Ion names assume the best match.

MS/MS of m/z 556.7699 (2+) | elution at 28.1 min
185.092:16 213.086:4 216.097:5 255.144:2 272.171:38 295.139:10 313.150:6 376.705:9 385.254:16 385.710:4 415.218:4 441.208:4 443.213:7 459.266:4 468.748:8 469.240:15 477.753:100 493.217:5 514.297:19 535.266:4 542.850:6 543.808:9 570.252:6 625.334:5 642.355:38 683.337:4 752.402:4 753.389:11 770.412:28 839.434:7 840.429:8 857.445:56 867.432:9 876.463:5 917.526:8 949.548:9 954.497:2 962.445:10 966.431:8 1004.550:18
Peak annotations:
y2 +PR: 272.17
y3 +L: 385.25
y4 +E: 514.30
y5 +Q: 642.36
y6 +Q: 770.41
y6^2: 385.71
y7 +S: 857.45
y8 +P: 954.50
y8^2: 477.75
y2-NH3: 255.14
y5-NH3: 625.33
y6-H2O: 752.40
y6-NH3: 753.39
y6-H2O^2: 376.71
y7-H2O: 839.43
y8-H2O^2: 468.75
y8-NH3^2: 469.24
internal PS: 185.09
internal SQ: 216.10
internal PSQ-H2O: 295.14
internal PSQ: 313.15
internal PSQQ: 441.21
internal PSQQE: 570.25
internal PSQQEL: 683.34
Assignment: (carb)-DPSQQELPR (confidence 0.99)
Bonds covered: 7 of 8
Neutral mass: 1111.525 Da

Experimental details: This sample is of Homo sapiens origin. Conditions of this sample: strain: BT-474; material: cultured breast cancer cells; extract: full proteome, hydrophilic strong anion exchange fractionation; fraction: 8. The protein sample was treated with trypsin for digestion. Dissociation method: HCD.